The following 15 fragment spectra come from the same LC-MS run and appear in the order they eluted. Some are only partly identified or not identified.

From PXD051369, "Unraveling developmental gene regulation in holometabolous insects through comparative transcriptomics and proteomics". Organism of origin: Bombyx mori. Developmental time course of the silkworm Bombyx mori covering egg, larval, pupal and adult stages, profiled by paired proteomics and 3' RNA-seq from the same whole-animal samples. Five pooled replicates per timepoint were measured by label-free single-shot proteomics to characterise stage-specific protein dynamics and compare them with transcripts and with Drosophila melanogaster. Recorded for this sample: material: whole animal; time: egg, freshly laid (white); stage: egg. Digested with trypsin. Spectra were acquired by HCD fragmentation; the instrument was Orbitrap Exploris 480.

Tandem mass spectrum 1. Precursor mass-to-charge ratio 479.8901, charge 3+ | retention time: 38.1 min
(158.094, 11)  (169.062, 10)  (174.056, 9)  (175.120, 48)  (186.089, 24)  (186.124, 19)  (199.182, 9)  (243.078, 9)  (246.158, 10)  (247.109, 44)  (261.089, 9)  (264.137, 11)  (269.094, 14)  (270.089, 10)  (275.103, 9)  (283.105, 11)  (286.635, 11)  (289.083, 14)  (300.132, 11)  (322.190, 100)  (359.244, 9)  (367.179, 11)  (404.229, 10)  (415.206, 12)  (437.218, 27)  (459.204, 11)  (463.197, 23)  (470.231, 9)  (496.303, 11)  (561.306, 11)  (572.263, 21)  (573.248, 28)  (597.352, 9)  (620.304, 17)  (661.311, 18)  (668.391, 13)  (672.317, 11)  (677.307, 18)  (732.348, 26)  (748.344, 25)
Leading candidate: QYGQNVASH[+15.9949]DFR (weak)
What each peak is: y(1) = 175.120, y(2) = 322.190, y(3) = 437.218, y(5) = 677.307, y(6) = 748.344, y(1)-NH3 = 158.094, y(4)-H2O = 572.263, y(4)-H2O^2 = 286.635, y(7)-H2O^2 = 415.206, b(2)-NH3 = 275.103, b(4)-H2O = 459.204, b(5)-H2O = 573.248, b(6)-H2O = 672.317, a(2) = 264.137, int(GQ) = 186.089, int(GQN) = 300.132, int(YGQN) = 463.197

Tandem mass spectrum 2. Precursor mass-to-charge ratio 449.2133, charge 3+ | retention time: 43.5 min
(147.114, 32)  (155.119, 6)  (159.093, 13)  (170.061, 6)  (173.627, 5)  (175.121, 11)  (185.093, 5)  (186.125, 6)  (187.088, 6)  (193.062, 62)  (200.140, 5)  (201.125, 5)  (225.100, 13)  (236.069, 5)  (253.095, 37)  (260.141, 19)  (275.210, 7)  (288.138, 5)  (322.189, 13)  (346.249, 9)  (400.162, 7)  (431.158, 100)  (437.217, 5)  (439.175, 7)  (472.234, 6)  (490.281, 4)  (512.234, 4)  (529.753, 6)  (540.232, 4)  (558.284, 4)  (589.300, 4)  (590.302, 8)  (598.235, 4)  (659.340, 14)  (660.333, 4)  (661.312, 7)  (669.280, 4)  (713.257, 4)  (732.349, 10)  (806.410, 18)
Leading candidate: TWDHFTD[-18.0106]DAKK (weak); TWDHFTDD[-18.0106]AKK (weak); TWDHFT[-18.0106]DDAKK (very weak)
The peaks do not settle the modification site.
What each peak is under the best match: y(1) = 147.114, y(2) = 275.210, y(3) = 346.249, y(3)^2 = 173.627, y(6) = 659.340, y(7) = 806.410, y(8)^2 = 472.234, y(9)^2 = 529.753, b(2) = 288.138, b(5)-H2O = 669.280, a(2) = 260.141, int(DHF) = 400.162, int(WDH) = 439.175, W immonium = 159.093

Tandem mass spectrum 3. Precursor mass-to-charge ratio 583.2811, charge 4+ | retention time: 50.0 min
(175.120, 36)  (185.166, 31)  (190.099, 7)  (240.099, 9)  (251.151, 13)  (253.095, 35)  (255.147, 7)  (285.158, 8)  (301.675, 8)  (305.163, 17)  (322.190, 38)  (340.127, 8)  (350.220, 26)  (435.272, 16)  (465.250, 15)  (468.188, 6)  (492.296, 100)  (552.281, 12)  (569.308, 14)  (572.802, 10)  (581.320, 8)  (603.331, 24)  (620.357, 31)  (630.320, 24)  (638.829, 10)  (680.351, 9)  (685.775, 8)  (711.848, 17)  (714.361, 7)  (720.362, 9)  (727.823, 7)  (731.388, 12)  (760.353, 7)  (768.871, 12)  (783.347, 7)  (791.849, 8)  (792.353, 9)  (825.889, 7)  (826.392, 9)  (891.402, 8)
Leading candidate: no reliable match

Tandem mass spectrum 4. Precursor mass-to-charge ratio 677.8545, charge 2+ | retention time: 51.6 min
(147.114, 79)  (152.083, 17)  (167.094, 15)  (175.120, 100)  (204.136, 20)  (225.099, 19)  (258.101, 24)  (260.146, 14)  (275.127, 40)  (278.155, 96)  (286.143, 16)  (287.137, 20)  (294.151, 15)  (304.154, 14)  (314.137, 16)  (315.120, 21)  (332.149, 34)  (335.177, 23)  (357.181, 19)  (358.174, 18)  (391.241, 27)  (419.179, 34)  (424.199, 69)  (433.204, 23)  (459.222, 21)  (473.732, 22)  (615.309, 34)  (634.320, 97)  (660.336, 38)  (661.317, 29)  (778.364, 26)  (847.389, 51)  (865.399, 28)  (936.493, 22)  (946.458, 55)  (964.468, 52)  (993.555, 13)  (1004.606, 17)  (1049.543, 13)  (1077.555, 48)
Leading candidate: HH[+57.0215]SPVYSVIMK (weak); H[+57.0215]HSPVYSVIMK (very weak)
The peaks do not settle the modification site.
What each peak is under the best match: y(1) = 147.114, y(2) = 278.155, y(3) = 391.241, b(2) = 332.149, b(3) = 419.179, b(5) = 615.309, b(6) = 778.364, b(7) = 865.399, b(7)^2 = 433.204, b(8) = 964.468, b(9) = 1077.555, y(2)-H2O = 260.146, b(2)-H2O = 314.137, b(7)-H2O = 847.389, b(7)-H2O^2 = 424.199, b(8)-H2O = 946.458, b(8)-H2O^2 = 473.732, a(2) = 304.154

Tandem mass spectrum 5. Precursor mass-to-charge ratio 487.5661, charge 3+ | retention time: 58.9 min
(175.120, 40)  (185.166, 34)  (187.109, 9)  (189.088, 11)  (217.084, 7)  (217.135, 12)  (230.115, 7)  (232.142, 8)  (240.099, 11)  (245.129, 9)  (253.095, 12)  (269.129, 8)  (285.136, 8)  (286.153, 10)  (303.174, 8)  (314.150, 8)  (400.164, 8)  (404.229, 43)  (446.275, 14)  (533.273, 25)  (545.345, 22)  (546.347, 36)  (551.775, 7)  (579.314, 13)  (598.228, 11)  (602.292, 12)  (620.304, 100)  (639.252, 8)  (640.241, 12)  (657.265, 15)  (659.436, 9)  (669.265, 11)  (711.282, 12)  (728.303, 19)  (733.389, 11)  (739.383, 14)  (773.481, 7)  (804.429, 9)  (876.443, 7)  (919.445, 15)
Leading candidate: [+42.0106]-NTFHDAISETQR (strong)
Formula: C61H93N19O23 | Theoretical neutral mass: 1459.6692 Da | Bonds covered: 8 of 11 | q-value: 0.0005
What each peak is: y(1) = 175.120, y(3) = 404.229, y(4) = 533.273, y(5) = 620.304, y(6) = 733.389, y(7) = 804.429, y(8) = 919.445, y(10)^2 = 602.292, b(5) = 657.265, b(6) = 728.303, y(2)-NH3 = 286.153, b(2)-H2O = 240.099, b(5)-H2O = 639.252, b(5)-NH3 = 640.241, b(6)-NH3 = 711.282, a(2) = 230.115, int(SE-CO) = 189.088, int(SE) = 217.084, int(HD) = 253.095, int(FH) = 285.136, int(FHD) = 400.164

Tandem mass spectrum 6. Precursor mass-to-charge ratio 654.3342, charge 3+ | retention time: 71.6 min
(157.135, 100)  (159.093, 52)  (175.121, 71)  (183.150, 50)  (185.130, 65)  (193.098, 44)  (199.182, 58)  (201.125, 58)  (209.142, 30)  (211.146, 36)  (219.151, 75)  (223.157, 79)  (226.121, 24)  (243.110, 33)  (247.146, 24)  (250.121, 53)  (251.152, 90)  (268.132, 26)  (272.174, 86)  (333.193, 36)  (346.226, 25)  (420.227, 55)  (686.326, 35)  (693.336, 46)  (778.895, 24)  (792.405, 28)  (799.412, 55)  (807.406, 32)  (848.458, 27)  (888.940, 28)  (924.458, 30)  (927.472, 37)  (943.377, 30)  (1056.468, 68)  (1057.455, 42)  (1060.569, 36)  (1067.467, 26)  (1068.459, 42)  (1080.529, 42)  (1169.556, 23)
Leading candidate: IAYGDGVDK[+57.0215]HTDLVSWK (very weak); IAYGDGVDKH[+57.0215]TDLVSWK (very weak)
The peaks do not settle the modification site.
What each peak is under the best match: y(2) = 333.193, y(3) = 420.227, y(7) = 848.458, y(13)^2 = 778.895, y(14)^2 = 807.406, y(15)^2 = 888.940, y(16)^2 = 924.458, b(2) = 185.130, a(2) = 157.135, W immonium = 159.093

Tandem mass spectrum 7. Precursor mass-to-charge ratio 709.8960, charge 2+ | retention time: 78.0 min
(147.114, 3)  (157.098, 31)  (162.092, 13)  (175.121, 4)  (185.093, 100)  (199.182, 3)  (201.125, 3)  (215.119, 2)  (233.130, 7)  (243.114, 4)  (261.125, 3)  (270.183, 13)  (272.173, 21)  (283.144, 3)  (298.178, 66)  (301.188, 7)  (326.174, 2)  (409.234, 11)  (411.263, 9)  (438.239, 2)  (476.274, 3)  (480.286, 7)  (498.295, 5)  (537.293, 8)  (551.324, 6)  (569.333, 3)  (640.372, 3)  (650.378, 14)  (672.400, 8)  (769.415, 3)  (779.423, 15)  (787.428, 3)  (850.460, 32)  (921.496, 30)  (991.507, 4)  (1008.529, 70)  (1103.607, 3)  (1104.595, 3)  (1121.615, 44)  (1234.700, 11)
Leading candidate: [+26.0157]-SAILSAAELQHPR (strong)
Theoretical neutral mass: 1417.7678 Da | Bonds covered: 11 of 12 | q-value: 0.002
What each peak is: y(1) = 175.121, y(2) = 272.173, y(3) = 409.234, y(4) = 537.293, y(5) = 650.378, y(6) = 779.423, y(7) = 850.460, y(8) = 921.496, y(9) = 1008.529, y(10) = 1121.615, y(11) = 1234.700, b(2) = 185.093, b(3) = 298.178, b(4) = 411.263, b(5) = 498.295, b(6) = 569.333, b(7) = 640.372, b(8) = 769.415, y(9)-NH3 = 991.507, y(10)-H2O = 1103.607, y(10)-NH3 = 1104.595, b(5)-H2O = 480.286, b(6)-H2O = 551.324, a(2) = 157.098, a(3) = 270.183, int(LS) = 201.125

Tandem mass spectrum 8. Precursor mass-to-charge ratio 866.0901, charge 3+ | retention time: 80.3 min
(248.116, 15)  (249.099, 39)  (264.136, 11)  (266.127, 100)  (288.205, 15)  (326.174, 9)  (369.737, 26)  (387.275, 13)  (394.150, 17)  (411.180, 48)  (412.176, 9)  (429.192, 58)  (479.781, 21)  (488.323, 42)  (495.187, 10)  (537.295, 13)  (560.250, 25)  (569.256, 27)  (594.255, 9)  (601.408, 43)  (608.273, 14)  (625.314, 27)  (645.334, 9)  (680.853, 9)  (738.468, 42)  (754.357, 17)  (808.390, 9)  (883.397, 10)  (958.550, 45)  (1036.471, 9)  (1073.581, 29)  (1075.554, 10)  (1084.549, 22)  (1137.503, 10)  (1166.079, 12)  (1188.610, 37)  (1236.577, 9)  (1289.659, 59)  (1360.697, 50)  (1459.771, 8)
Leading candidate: HQYPVEEH[+15.9949]TVATDDGYHLTVLR (moderate)
What each peak is: y(2) = 288.205, y(3) = 387.275, y(4) = 488.323, y(5) = 601.408, y(6) = 738.468, y(6)^2 = 369.737, y(8) = 958.550, y(8)^2 = 479.781, y(9) = 1073.581, y(9)^2 = 537.295, y(10) = 1188.610, y(11) = 1289.659, y(11)^2 = 645.334, y(12) = 1360.697, y(12)^2 = 680.853, y(13) = 1459.771, y(19)^2 = 1084.549, y(20)^2 = 1166.079, b(2) = 266.127, b(3) = 429.192, b(5) = 625.314, b(6) = 754.357, b(7) = 883.397, b(9) = 1137.503, b(9)^2 = 569.256, b(10) = 1236.577, b(2)-H2O = 248.116, b(2)-NH3 = 249.099, b(3)-H2O = 411.180, b(9)-H2O^2 = 560.250, int(PVE) = 326.174, int(PVEEH[+15.9949]) = 608.273

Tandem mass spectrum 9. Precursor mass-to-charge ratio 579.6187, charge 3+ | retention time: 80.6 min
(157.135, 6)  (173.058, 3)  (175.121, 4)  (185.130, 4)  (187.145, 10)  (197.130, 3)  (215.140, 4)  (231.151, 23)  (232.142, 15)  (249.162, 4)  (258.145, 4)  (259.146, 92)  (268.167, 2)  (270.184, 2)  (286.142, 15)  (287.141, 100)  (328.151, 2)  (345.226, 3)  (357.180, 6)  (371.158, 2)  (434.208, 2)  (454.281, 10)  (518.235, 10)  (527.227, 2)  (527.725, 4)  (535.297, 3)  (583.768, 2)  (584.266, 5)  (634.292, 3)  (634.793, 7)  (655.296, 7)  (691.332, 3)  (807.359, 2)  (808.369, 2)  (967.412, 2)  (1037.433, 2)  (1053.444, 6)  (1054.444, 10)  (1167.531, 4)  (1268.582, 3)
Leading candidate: DGLALTLSN[-17.0265]DVHGNDGR (very weak)
What each peak is: y(1) = 175.121, y(2) = 232.142, y(5) = 518.235, y(6) = 655.296, y(6)^2 = 328.151, y(10) = 1053.444, y(10)^2 = 527.227, y(11)^2 = 583.768, y(12)^2 = 634.292, b(2) = 173.058, b(3) = 286.142, b(4) = 357.180, a(3) = 258.145

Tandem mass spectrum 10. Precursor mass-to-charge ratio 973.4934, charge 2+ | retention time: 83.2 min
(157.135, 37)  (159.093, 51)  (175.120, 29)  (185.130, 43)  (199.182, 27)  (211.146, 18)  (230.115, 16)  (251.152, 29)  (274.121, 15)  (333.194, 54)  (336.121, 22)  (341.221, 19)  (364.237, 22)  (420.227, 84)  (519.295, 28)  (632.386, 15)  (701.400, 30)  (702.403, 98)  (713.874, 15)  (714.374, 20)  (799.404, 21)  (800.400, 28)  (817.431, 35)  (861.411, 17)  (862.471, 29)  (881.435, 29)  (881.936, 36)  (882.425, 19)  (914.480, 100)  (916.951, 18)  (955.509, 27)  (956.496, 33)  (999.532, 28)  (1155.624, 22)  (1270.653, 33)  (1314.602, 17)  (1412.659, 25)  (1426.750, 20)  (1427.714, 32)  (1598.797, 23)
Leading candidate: IAYGDGVDK[+27.9949]HTELVSWK (strong)
Formula: C88H132N22O28 | Theoretical neutral mass: 1944.9581 Da | Bonds covered: 12 of 16 | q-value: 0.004
What each peak is: y(2) = 333.194, y(3) = 420.227, y(4) = 519.295, y(5) = 632.386, y(7) = 862.471, y(8) = 999.532, y(9) = 1155.624, y(10) = 1270.653, y(12) = 1426.750, y(12)^2 = 713.874, y(14) = 1598.797, y(15)^2 = 881.435, y(16)^2 = 916.951, b(2) = 185.130, b(12) = 1314.602, a(2) = 157.135, int(SW) = 274.121, int(YGD) = 336.121, W immonium = 159.093, y(12)^2 isotope = 714.374, y(15)^2 isotope = 881.936

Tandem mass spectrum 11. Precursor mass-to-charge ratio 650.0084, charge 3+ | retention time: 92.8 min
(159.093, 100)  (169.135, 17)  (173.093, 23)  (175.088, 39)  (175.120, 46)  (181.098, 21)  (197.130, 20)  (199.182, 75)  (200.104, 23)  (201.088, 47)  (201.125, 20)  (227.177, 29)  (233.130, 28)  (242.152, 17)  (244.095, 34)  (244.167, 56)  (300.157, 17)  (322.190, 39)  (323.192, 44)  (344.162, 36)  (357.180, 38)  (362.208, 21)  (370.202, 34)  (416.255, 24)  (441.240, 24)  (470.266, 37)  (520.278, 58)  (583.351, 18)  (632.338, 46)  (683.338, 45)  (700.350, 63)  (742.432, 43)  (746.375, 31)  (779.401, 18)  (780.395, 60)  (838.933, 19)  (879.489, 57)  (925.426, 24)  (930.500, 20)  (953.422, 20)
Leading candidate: ILQDIAQQLQN[-17.0265]PNNMPK (very weak); ILQDIAQQLQ[-17.0265]NPNNMPK (very weak); ILQDIAQ[-17.0265]QLQNPNNMPK (very weak); ILQDIAQQ[-17.0265]LQNPNNMPK (very weak)
The peaks do not settle the modification site.
What each peak is under the best match: y(2) = 244.167, y(6) = 700.350, y(8) = 925.426, y(12)^2 = 683.338, b(2) = 227.177, b(4) = 470.266, b(5) = 583.351, a(2) = 199.182, int(DIA) = 300.157, int(LQD) = 357.180

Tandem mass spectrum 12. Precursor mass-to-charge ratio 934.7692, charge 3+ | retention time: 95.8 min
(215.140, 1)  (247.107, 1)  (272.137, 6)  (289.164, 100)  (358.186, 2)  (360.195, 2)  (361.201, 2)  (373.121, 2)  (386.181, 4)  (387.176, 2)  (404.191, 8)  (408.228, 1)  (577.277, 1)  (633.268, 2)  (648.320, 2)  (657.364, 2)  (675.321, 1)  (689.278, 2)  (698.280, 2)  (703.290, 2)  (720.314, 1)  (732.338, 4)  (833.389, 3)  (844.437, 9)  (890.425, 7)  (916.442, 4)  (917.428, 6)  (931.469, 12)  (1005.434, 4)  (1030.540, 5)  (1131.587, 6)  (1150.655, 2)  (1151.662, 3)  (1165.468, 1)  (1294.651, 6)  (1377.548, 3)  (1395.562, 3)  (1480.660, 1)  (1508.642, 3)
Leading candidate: [+27.9949]-KMETDVTGDC[+57.0215]ETLYTVSPVASEWR (very weak); KMET[+27.9949]DVTGDC[+57.0215]ETLYTVSPVASEWR (very weak)
The peaks do not settle the modification site.
What each peak is under the best match: y(2) = 361.201, y(4) = 577.277, y(5) = 648.320, y(7) = 844.437, y(8) = 931.469, y(9) = 1030.540, y(10) = 1131.587, y(11) = 1294.651, b(9) = 1005.434, b(10) = 1165.468, b(12) = 1395.562, b(12)^2 = 698.280, b(13) = 1508.642, y(15)-H2O^2 = 890.425, b(12)-H2O = 1377.548, b(12)-H2O^2 = 689.278

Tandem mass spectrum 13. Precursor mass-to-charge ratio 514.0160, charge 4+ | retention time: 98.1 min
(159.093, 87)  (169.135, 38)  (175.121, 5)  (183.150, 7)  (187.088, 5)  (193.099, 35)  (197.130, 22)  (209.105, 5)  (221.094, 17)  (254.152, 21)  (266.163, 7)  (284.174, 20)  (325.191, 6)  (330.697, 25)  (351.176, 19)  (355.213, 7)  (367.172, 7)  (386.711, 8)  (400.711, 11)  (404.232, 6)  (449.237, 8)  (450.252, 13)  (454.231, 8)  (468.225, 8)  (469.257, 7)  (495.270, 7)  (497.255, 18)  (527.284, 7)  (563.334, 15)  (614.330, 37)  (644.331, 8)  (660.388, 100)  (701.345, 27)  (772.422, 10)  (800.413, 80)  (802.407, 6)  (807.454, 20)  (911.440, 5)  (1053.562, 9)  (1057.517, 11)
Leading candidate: [+26.0157]-VAYHFGVPVGAEWTGTAHK (strong)
Theoretical neutral mass: 2052.0217 Da | Bonds covered: 10 of 18 | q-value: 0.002
What each peak is: y(2) = 284.174, y(3) = 355.213, y(6) = 614.330, y(10) = 1057.517, b(2) = 197.130, b(4) = 497.255, b(6) = 701.345, b(6)^2 = 351.176, b(7) = 800.413, b(7)^2 = 400.711, b(8)^2 = 449.237, b(10) = 1053.562, b(10)^2 = 527.284, y(2)-H2O = 266.163, y(5)-H2O = 495.270, y(8)-H2O = 911.440, a(2) = 169.135, a(4) = 469.257, a(7) = 772.422, int(AH) = 209.105, int(GVP) = 254.152, int(PVGA) = 325.191, int(GTAH) = 367.172, int(PVGAE) = 454.231, W immonium = 159.093

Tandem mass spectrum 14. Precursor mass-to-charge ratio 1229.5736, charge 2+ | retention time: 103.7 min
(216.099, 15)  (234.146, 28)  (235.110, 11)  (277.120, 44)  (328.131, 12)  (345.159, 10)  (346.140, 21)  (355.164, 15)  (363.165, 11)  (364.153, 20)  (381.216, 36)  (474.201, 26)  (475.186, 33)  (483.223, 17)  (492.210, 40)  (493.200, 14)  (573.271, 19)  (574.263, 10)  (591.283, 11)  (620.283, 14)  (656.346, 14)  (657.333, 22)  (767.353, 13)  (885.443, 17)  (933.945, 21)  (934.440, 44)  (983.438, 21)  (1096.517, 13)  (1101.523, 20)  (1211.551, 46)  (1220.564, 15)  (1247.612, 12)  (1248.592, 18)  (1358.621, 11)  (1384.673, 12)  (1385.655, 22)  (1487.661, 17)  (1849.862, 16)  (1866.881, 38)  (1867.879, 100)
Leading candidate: QSFEVPEQQHFTDLDFQ[+0.9840]FSK (strong)
Formula: C112H156N26O37 | Theoretical neutral mass: 2457.1125 Da | Bonds covered: 11 of 19
What each peak is: y(2) = 234.146, y(3) = 381.216, y(5) = 657.333, y(7) = 885.443, y(9) = 1101.523, y(10) = 1248.592, y(11) = 1385.655, y(15) = 1867.879, y(15)^2 = 934.440, b(2) = 216.099, b(3) = 363.165, b(4) = 492.210, b(5) = 591.283, y(8)-NH3 = 983.438, y(15)-H2O = 1849.862, b(3)-H2O = 345.159, b(3)-NH3 = 346.140, b(4)-H2O = 474.201, b(4)-NH3 = 475.186, b(5)-H2O = 573.271, b(5)-NH3 = 574.263, precursor-H2O^2 = 1220.564, int(SF) = 235.110, int(FE) = 277.120, int(PEQ) = 355.164, int(SFE) = 364.153, int(PEQQ) = 483.223, int(PEQQH) = 620.283, int(PEQQHF) = 767.353

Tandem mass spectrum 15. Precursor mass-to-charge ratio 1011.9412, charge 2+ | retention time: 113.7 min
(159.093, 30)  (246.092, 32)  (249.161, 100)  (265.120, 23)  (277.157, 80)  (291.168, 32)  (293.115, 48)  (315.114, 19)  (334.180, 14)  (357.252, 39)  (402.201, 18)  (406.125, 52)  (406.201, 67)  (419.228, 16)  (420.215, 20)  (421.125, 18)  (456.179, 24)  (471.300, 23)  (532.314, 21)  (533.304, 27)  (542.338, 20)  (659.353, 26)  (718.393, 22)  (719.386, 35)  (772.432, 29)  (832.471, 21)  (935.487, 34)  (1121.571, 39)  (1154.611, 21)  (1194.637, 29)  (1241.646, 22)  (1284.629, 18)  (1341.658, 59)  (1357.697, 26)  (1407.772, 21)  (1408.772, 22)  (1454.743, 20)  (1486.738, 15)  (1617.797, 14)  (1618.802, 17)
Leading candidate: MNC[+57.0215]MEYAYQ[+0.9840]LWLQGSK (weak); MNC[+57.0215]MEYAYQLWLQ[+0.9840]GSK (very weak)
The peaks do not settle the modification site.
What each peak is under the best match: y(3) = 291.168, y(4) = 419.228, y(5) = 532.314, y(6) = 718.393, y(10) = 1194.637, y(11) = 1357.697, y(12) = 1486.738, b(2) = 246.092, b(3) = 406.125, y(4)-NH3 = 402.201, int(YQ[+0.9840]L) = 406.201, int(C[+57.0215]ME) = 421.125, W immonium = 159.093